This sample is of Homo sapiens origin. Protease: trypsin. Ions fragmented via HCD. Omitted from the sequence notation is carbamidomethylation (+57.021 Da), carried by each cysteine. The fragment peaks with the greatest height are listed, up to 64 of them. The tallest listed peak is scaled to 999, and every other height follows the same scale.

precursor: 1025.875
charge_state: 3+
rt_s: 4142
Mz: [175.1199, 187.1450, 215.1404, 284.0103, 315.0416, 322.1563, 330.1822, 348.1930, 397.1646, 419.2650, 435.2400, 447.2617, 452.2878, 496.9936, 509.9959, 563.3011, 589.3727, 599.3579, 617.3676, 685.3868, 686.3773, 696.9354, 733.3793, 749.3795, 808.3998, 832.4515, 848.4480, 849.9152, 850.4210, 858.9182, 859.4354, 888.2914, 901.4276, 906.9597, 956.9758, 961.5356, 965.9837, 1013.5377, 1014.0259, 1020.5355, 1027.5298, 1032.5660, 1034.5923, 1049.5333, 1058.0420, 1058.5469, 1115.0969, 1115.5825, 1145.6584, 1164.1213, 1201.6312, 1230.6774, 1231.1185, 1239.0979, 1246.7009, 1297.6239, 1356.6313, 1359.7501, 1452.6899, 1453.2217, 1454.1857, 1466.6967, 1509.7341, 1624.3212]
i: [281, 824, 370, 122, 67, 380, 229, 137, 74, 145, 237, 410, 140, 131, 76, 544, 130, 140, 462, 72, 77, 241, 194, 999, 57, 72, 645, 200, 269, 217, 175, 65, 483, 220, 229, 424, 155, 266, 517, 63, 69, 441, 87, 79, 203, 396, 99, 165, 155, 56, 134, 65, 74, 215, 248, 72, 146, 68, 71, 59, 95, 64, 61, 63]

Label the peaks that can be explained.
749.3795,y5
187.1450,internal-TL-CO
848.4480,y6
563.3011,y4
617.3676,b6
1032.5660,y8
961.5356,y7
447.2617,b4
322.1563,y2
215.1404,internal-TL
175.1199,y1
1246.7009,y10
435.2400,y3
330.1822,b3-H2O
1145.6584,y9
419.2650,a4
599.3579,b6-H2O
348.1930,b3
1201.6312,b12
589.3727,a6

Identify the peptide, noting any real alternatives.
FSLVGIGGQDLNDGNQTLTLALVWQLM[Oxidation]R
Reliability: secure

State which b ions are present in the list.
b3, b4, b6 and b12.

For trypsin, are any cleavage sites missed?
No missed cleavages.